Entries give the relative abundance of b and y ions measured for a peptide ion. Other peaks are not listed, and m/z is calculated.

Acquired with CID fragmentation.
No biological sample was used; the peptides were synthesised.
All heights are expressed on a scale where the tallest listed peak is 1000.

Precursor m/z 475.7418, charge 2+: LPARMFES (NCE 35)
211.144,40 "b2"
219.645,20 "b4²⁺"
235.092,40 "y2"
282.181,10 "b3"
358.699,40 "b6²⁺"
382.161,20 "y3"
419.200,1000 "y7²⁺"
423.221,850 "b7²⁺"
438.282,40 "b4"
569.323,50 "b5"
669.302,20 "y5"
716.391,160 "b6"
740.340,160 "y6"
837.392,130 "y7"
845.434,130 "b7"

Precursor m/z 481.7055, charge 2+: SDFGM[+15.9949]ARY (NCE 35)
182.081,180 "y1"
203.066,140 "b2"
338.182,90 "y2"
350.135,100 "b3"
380.676,1000 "y6²⁺"
391.169,200 "b7²⁺"
407.156,30 "b4"
409.219,190 "y3"
438.189,60 "y7²⁺"
554.192,80 "b5"
556.255,100 "y4"
613.276,450 "y5"
625.229,30 "b6"
760.345,430 "y6"
781.330,240 "b7"

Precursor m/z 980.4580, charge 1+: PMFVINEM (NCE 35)
376.169,330 "b3"
393.144,50 "y3"
475.237,680 "b4"
506.228,40 "y4"
588.321,670 "b5"
605.296,80 "y5"
702.364,320 "b6"
752.365,100 "y6"
831.407,1000 "b7"
883.405,20 "y7"

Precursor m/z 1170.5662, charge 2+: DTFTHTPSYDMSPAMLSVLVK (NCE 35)
359.265,20 "y3"
458.334,20 "y4"
545.366,40 "y5"
588.330,20 "y11²⁺"
602.257,80 "b5"
658.450,80 "y6"
692.280,10 "b12²⁺"
703.305,430 "b6"
770.891,10 "y14²⁺"
776.325,30 "b14²⁺"
789.490,30 "y7"
800.357,20 "b7"
819.417,20 "y15²⁺"
841.845,30 "b15²⁺"
860.527,20 "y8"
869.941,30 "y16²⁺"
887.389,20 "b8"
898.387,50 "b16²⁺"
938.471,100 "y17²⁺"
941.903,20 "b17²⁺"
957.580,140 "y9"
988.995,90 "y18²⁺"
991.437,20 "b18²⁺"
1044.612,70 "y10"
1047.979,60 "b19²⁺"
1050.453,70 "b9"
1062.529,40 "y19²⁺"
1097.513,40 "b20²⁺"
1113.053,180 "y20²⁺"
1175.653,80 "y11"
1290.680,90 "y12"
1296.520,60 "b11"
1383.552,90 "b12"
1453.743,40 "y13"
1540.775,30 "y14"
1551.642,30 "b14"
1637.828,1000 "y15"
1682.682,30 "b15"
1738.875,160 "y16"
1795.767,30 "b16"
1875.934,10 "y17"
1882.799,10 "b17"
1981.867,20 "b18"

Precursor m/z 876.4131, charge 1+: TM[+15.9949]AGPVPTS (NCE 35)
304.150,60 "y3"
377.149,20 "b4"
474.202,30 "b5"
500.271,40 "y5"
557.293,60 "y6"
573.270,1000 "b6"
628.330,170 "y7"
670.323,10 "b7"
771.371,190 "b8"